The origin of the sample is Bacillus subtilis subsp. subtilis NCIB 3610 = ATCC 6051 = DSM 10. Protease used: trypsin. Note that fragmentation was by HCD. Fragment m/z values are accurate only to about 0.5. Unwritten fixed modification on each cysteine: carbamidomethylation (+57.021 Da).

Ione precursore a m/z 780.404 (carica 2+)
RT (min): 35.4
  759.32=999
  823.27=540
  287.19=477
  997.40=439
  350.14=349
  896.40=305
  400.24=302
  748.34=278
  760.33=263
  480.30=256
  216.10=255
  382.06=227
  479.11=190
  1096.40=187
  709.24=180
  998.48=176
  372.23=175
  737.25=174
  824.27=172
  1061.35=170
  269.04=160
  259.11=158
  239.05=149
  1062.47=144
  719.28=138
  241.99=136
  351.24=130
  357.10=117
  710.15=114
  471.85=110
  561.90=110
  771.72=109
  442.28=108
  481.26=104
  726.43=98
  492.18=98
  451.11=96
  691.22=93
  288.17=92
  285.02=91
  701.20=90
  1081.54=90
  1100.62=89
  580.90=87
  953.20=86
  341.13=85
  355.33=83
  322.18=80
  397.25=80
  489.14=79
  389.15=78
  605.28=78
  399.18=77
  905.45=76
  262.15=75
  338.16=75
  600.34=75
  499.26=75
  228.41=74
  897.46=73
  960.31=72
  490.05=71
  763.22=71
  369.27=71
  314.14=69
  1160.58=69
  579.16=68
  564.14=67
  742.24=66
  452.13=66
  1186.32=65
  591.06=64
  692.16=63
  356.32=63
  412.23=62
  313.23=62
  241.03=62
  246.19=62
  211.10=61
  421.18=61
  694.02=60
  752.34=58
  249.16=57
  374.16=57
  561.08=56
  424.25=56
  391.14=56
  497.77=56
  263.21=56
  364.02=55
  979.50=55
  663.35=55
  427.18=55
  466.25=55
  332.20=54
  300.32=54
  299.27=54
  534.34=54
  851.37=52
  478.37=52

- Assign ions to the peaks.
  322.18 → y2 +M[Oxidation]R
579.16 → y5 +GSI
726.43 → y6 +F
823.27 → y7 +P
960.31 → y8 +H
1061.35 → y9 +T
1160.58 → y10 +V
580.90 → y10^2+
216.10 → b3 +SAG
287.19 → b4 +A
400.24 → b5 +L
499.26 → b6 +V
600.34 → b7 +T
737.25 → b8 +H
269.04 → b4-H2O
382.06 → b5-H2O
719.28 → b8-H2O
259.11 → a4
372.23 → a5
709.24 → y6-NH3 or a8
824.27 → y7 M+1
1062.47 → y9 M+1

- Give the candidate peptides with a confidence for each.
  SAGALVTHPFGSIM[Oxidation]R
Confidence: 99%

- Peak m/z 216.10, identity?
  Ion: b3. m/z: 216.10. Corresponds to the first 3 residues (SAG), charge 1+.

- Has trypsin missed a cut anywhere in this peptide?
  Zero missed sites.

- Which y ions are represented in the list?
  y2, y5, y6, y7, y8, y9 and y10.